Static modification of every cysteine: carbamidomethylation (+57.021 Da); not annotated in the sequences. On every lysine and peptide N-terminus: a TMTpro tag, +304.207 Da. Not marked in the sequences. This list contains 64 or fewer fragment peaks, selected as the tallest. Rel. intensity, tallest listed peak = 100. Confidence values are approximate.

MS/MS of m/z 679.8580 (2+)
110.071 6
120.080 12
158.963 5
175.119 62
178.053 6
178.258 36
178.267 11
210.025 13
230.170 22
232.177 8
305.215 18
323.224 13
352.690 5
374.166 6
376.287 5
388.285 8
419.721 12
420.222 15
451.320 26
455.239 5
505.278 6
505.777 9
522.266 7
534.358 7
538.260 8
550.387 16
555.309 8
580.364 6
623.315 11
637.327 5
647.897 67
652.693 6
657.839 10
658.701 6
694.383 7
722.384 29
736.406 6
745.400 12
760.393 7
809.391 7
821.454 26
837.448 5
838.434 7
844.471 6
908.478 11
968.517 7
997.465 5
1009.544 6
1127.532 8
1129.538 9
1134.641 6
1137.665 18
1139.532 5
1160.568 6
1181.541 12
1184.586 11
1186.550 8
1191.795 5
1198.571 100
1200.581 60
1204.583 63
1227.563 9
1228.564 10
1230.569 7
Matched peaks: 175.12 -> y1, 722.38 -> b4, 821.45 -> b5, 305.22 -> intact tag, 120.08 -> imm(F), 623.32 -> b3, 1184.59 -> b8, 538.26 -> y4, 522.27 -> b2, 968.52 -> b6, 694.38 -> a4, 374.17 -> y3-NH3, 736.41 -> y6, 637.33 -> y5, 837.45 -> y7, 997.47 -> y8
Assignment: GCTVVFTDR
Match confidence: 0.99
Molecular formula: C52[13C]7H96N14[15N]2O18S | Calculated monoisotopic mass: 1357.6985 Da | Mass error: +2.2 ppm | Share of listed intensity explained: 24% | Bond coverage: 7 of 8 | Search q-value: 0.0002 | From protein: T-cell activation inhibitor, mitochondrial (TCAIM, Q66JZ4) | Precursor neutral mass: 1357.701 Da | Order not fixed by the main ion series: T7-D8

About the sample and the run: The sample under study is from Mus musculus. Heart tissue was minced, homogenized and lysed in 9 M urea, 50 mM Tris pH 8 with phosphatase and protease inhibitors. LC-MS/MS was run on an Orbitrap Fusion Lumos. Conditions of this sample: material: heart. Proteins were proteolysed with trypsin. Spectra were recorded on Orbitrap Fusion Lumos using HCD fragmentation.